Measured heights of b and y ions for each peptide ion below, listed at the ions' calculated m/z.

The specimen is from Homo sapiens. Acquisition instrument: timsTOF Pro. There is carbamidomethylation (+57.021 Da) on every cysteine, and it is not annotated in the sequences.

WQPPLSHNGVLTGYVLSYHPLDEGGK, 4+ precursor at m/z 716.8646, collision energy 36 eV
358.185(100) <y7^2>; 657.838(99) <y12^2>;
608.304(91) <y11^2>; 618.309(77) <y6>;
1015.484(65) <y9>; 1314.669(63) <y12>;
253.116(47) <y5^2>; 715.362(44) <y7>;
1102.516(38) <y10>; 852.421(30) <y8>

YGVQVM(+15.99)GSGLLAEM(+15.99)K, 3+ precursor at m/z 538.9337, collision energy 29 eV
751.344(100) <b7>; 726.365(57) <y14^2>;
607.312(54) <y5>; 648.320(52) <y12^2>;
720.396(44) <y6>; 584.291(40) <y11^2>;
294.148(36) <y2>

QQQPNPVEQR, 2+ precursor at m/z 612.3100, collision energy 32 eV
839.437(100) <y7>; 628.341(43) <y5>;
385.183(27) <b3>; 303.178(23) <y2>;
257.124(22) <b2>; 967.496(21) <y8>;
742.384(19) <y6>; 1095.554(18) <y9>;
432.220(14) <y3>

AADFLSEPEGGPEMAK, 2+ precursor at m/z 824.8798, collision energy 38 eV
605.293(100) <b6>; 915.424(93) <y9>;
405.177(88) <b4>; 258.108(87) <b3>;
960.431(83) <b9>; 518.261(81) <b5>;
1391.651(78) <y13>; 1131.499(73) <y11>;
734.336(69) <b7>; 831.388(60) <b8>;
632.307(58) <y6>; 575.286(54) <y5>;
689.329(53) <y7>; 1044.467(37) <y10>;
1244.583(36) <y12>

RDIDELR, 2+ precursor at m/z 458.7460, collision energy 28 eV
629.289(100) <b5>; 532.273(53) <y4>;
288.203(49) <y2>; 760.384(45) <y6>;
645.357(42) <y5>; 417.246(39) <y3>;
742.373(21) <b6>

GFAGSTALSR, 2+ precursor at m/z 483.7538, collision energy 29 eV
762.410(100) <y8>; 691.373(82) <y7>;
375.235(40) <y3>; 634.352(33) <y6>;
446.272(30) <y4>; 547.320(24) <y5>

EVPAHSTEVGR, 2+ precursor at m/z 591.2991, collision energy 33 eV
648.331(100) <y6>; 326.171(65) <b3>;
953.480(65) <y9>; 561.299(61) <y5>;
785.390(53) <y7>; 722.347(41) <b7>;
331.209(39) <y3>; 856.427(28) <y8>;
534.267(6) <b5>

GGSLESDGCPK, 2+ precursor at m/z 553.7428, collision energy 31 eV
792.319(100) <y7>; 576.245(68) <y5>;
646.268(48) <b7>; 461.218(41) <y4>;
960.373(40) <b10>; 863.320(37) <b9>;
315.166(36) <b4>; 663.277(36) <y6>;
905.403(30) <y8>; 992.435(22) <y9>